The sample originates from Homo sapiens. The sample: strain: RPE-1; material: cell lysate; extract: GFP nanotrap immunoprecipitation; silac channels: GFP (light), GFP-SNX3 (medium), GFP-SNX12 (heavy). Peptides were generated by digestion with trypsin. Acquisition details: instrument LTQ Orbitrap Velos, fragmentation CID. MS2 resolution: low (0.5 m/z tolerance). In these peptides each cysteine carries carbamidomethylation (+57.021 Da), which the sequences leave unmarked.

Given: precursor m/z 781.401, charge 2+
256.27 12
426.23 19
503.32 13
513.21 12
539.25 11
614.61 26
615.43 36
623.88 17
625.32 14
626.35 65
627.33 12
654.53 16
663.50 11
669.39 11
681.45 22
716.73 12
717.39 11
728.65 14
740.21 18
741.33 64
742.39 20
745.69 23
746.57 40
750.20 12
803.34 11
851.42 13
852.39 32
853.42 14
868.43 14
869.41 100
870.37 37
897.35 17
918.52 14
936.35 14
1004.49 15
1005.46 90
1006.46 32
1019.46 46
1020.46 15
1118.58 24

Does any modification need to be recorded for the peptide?
Yes. Present: a heavy SILAC label on K6 and a heavy SILAC label on R13.

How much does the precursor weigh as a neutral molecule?
Applying (m/z − 1.00728) × 2 yields 1560.787 Da.

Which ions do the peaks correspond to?
256.27 y2 | 513.21 y4 | 626.35 y5 | 741.33 y6 | 869.41 y7 | 1005.46 y8 | 503.32 y8^2+ | 1118.58 y9 | 623.88 y10^2+ | 681.45 y11^2+ | 936.35 b8 | 851.42 y7-H2O | 852.39 y7-NH3 | 539.25 b5-H2O | 803.34 b7-H2O | 426.23 b4-H2O or y7-H2O^2+ | 627.33 y5 isotope | 742.39 y6 isotope | 853.42 y7-NH3 isotope | 870.37 y7 isotope | 1006.46 y8 isotope

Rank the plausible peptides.
EADQLK[+8.0142]QDLQEAR[+10.0083] - high

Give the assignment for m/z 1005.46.
Ion y8 is the peak at m/z 1005.46: the last 8 residues (KQDLQEAR), charge 1+.

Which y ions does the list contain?
y2, y4, y5, y6, y7, y8, y9, y10 and y11.

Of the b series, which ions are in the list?
b8.

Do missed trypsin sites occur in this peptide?
Zero.